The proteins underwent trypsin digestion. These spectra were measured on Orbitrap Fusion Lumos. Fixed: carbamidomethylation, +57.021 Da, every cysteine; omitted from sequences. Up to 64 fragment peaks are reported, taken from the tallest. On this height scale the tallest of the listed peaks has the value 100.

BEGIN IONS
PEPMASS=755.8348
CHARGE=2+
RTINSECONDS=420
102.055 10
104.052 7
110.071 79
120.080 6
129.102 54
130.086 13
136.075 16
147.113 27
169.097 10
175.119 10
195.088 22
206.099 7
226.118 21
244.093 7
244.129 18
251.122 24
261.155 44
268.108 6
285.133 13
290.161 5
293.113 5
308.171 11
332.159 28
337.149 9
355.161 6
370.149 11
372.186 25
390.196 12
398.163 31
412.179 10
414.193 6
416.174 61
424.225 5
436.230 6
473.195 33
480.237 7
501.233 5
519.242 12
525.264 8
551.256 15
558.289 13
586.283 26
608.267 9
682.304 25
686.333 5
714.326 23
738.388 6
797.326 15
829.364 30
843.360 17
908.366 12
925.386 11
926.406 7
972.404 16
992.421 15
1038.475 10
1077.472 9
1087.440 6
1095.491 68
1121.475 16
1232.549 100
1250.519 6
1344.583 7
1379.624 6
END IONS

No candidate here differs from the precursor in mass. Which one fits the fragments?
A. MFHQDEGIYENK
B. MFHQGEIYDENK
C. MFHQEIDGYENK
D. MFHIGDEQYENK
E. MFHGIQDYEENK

Answer: E

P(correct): 0.99
Annotation: {"y(10)+": 1232.549, "immonium H": 110.071, "y(9)+": 1095.491, "b(3)+": 416.174, "y(1)-H2O+": 129.102, "y(2)+": 261.155, "b(4)+": 473.195, "b(3)-H2O+": 398.163, "b(7)+": 829.364, "y(1)+": 147.113, "b(5)+": 586.283, "y(5)+": 682.304, "y(3)-H2O+": 372.186, "a(2)+": 251.122, "b(6)+": 714.326, "int HG": 195.088, "y(2)-NH3+": 244.129, "b(9)+": 1121.475, "immonium Y": 136.075, "b(8)+": 992.421, "y(6)+": 797.326, "y(1)-NH3+": 130.086, "int FH": 285.133, "a(5)+": 558.289, "y(7)-NH3+": 908.366, "y(4)+": 519.242, "y(3)+": 390.196, "int HGI": 308.171, "y(7)+": 925.386, "y(8)+": 1038.475, "immonium E": 102.055, "y(9)-H2O+": 1077.472, "y(10)-NH3++": 608.267, "int QD": 244.093, "immonium M": 104.052, "int HGIQ": 436.230, "immonium F": 120.080, "y(11)+": 1379.624, "b(10)+": 1250.519, "int YE": 293.113, "y(4)-H2O+": 501.233}